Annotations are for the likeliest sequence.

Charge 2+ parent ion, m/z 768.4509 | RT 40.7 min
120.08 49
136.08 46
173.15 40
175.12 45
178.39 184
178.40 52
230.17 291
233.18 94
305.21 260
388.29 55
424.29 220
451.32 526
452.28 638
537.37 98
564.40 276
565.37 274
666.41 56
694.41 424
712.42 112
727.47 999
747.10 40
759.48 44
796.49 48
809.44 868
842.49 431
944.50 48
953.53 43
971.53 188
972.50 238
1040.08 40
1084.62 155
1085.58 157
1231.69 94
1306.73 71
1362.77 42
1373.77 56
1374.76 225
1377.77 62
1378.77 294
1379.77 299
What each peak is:
m/z 120.08: immonium F
m/z 136.08: immonium Y
m/z 305.21: tag ion
m/z 424.29: a1
m/z 451.32: y1
m/z 452.28: b1
m/z 537.37: a2
m/z 564.40: y2
m/z 565.37: b2
m/z 666.41: a3
m/z 694.41: b3
m/z 727.47: y3
m/z 809.44: b4
m/z 842.49: y4
m/z 944.50: a5
m/z 953.53: y5-H2O
m/z 971.53: y5
m/z 972.50: b5
m/z 1084.62: y6
m/z 1085.58: b6
Possible peptides: {"(+304.21)-FIEN(+0.98)YLK(+304.21)": "99%"}
Modifications: a TMTpro tag on the N-terminus, deamidation on N4 and a TMTpro tag on K7 | Formula: C61[13C]14H116N10[15N]4O19 | Monoisotopic mass: 1534.8892 Da | Precursor mass error: -1.3 ppm | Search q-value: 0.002 | Taxon: Saccharomyces cerevisiae | Precursor neutral mass: 1534.887 Da

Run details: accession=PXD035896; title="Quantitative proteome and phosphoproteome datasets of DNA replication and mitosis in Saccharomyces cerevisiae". The sample is from Saccharomyces cerevisiae. Recorded for this sample: strain: W303; material: cells; genotype: wild type; medium: YEPD (yeast extract, peptone, glucose); method: TMT isobaric labelling. Digestion of the proteins employed trypsin. The peptide ions were fragmented by HCD.